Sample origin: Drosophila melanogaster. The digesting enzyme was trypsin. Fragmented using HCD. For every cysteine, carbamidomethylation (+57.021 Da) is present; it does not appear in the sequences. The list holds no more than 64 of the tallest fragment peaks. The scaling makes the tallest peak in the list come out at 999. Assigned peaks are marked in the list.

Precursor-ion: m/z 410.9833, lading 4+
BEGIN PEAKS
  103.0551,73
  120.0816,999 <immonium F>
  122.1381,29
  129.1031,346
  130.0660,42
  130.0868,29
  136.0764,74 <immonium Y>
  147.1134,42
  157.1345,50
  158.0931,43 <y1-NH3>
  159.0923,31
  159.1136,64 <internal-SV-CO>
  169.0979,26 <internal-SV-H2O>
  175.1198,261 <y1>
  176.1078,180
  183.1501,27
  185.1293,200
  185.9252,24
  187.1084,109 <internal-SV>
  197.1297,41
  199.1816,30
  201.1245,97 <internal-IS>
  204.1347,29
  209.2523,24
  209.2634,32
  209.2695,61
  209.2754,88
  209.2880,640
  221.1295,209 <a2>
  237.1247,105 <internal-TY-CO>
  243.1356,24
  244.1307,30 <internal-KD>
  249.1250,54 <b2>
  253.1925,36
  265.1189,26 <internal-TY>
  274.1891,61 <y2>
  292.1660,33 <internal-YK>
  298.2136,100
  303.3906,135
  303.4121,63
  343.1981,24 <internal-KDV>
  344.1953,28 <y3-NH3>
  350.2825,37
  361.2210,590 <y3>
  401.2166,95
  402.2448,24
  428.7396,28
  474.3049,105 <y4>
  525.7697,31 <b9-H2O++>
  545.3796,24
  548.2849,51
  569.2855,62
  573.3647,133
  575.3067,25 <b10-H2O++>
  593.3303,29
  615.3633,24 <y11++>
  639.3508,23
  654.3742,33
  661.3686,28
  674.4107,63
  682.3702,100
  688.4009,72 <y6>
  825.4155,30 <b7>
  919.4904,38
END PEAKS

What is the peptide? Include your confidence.
FTYKDGIKDVISVR
Confidence in the match: 99%
Other candidates: none found

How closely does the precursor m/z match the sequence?
The error is +6.5 ppm, given a calculated m/z of 410.9806.

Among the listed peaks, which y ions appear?
y1, y2, y3, y4, y6 and y11.